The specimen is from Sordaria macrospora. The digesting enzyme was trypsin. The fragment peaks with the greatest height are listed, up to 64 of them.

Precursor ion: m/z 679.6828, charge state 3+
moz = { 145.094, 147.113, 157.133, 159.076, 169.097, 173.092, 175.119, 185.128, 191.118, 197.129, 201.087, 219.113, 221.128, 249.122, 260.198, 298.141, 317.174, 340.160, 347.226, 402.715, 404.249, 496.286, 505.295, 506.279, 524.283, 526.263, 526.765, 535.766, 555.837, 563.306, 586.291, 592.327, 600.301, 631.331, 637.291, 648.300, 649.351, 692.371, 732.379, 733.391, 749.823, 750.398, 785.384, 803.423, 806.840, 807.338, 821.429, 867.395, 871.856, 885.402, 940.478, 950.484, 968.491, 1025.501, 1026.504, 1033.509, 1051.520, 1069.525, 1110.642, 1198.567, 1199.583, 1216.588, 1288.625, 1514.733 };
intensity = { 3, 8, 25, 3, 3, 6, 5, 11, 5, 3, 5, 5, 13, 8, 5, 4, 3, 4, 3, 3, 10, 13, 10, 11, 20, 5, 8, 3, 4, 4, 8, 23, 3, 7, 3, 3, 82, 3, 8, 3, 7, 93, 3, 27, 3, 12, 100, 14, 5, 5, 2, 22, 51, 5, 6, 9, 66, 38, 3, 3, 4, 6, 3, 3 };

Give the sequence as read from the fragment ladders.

Precursor neutral mass is 2036.027 Da (m/z 679.6828, charge state 3+).

y-ion series, C-terminus onward, starting at 19.018 (water plus a proton):
y1 147.113: +128.095 = K
y2 260.198: +113.085 = L/I
y3 347.226: +87.028 = S
y4 404.249: +57.023 = G
y5 505.295: +101.046 = T
y6 592.327: +87.032 = S
y7 649.351: +57.024 = G
y8 750.398: +101.047 = T
Gap from the last y ion to MH+: 1286.64 = residues left unassigned

b ions, from the N-terminus, starting at a proton (1.007):
b2 185.128: +184.121 = a gap that fits A + L/I (order open)
b? 524.283: +339.155 = residues left unassigned
b? 692.371: +168.088 = a gap that fits A + P (order open)
b? 821.429: +129.058 = E
b? 968.491: +147.062 = F
b? 1069.525: +101.034 = T
b? 1216.588: +147.063 = F

Given the precursor mass, the b ion at 1216.588 and the y ion at 750.398 break bonds that are 71.06 apart: A

Reading, N- to C-terminus: <gap 184.121><gap 339.155><gap 168.088>EFTFATGSTGSLK (unresolved stretches are given as masses). Each L may be isoleucine.

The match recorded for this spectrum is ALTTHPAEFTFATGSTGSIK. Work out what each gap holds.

Gap 184.121 -> AL (184.121)
Gap 339.155 -> TTH (339.154)
Gap 168.088 -> PA (168.090)
Total: 2036.021 Da calculated, 2036.027 Da from the precursor.

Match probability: 0.99
Assignments: 147.113 y1, 157.133 a2, 159.076 internal-TG, 169.097 internal-PA, 173.092 internal-AT, 185.128 b2, 191.118 internal-FA-CO, 201.087 internal-AE, 219.113 internal-FA, 221.128 internal-FT-CO, 249.122 internal-FT, 260.198 y2, 298.141 internal-PAE, 340.160 internal-TTH, 347.226 y3, 402.715 y9-NH3++, 404.249 y4, 496.286 a5, 505.295 y5, 506.279 b5-H2O, 524.283 b5, 526.263 b10-H2O++, 526.765 y11-NH3++, 592.327 y6, 600.301 y12-NH3++, 631.331 y7-H2O, 649.351 y7, 692.371 b7, 732.379 y8-H2O, 750.398 y8, 803.423 y9-H2O, 821.429 b8, 950.484 b9-H2O, 968.491 b9, 1051.520 b10-H2O, 1069.525 b10, 1198.567 b11-H2O, 1199.583 y12-NH3, 1216.588 b11, 1514.733 b15-H2O